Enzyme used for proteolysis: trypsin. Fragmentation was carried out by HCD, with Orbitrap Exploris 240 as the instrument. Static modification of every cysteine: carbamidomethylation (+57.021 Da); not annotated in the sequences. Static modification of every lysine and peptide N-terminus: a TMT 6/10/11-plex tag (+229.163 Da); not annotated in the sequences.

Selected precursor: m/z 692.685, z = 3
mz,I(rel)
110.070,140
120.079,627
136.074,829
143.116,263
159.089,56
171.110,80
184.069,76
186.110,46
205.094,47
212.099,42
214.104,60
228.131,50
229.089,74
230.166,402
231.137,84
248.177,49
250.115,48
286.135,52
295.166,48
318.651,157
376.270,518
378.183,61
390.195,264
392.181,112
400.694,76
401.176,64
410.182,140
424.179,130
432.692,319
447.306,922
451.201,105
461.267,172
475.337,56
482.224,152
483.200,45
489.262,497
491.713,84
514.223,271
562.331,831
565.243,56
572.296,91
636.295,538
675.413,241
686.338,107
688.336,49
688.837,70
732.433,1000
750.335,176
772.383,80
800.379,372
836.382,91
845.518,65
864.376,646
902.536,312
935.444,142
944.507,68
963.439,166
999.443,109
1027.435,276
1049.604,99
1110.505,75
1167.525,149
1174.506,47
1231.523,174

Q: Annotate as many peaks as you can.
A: y1 +K 376.270 | y2 +A 447.306 | y3 +D 562.331 | y4 +L 675.413 | y5 +G 732.433 | y6 +I 845.518 | y7 +G 902.536 | y8 +F 1049.604 | b1 +C 390.195 | b2 +V 489.262 | b3 +M[Oxidation] 636.295 | b4 +N 750.335 | b5 +N 864.376 | b6 +Y 1027.435 | b7 +F 1174.506 | b8 +G 1231.523 | b3-CH4SO 572.296 | b4-CH4SO 686.338 | b5-CH4SO 800.379 | b6-CH4SO 963.439 | b7-CH4SO 1110.505 | b8-CH4SO 1167.525 | a2 461.267 | a5 836.382 | a6 999.443 | internal GI-CO 143.116 | internal GI 171.110 | internal FG 205.094 | internal GIG 228.131 | internal NN 229.089 | internal GLD 286.135 | immonium F 120.079 | immonium Y 136.074 | cleaved tag 230.166

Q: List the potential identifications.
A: CVM[Oxidation]NNYFGIGLDAK
Assignment confidence: firm, 99%
Alternative assignments: none

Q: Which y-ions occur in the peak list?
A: y1, y2, y3, y4, y5, y6, y7 and y8.

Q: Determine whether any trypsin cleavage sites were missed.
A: The peptide contains none.

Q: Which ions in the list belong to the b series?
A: b1, b2, b3, b4, b5, b6, b7 and b8.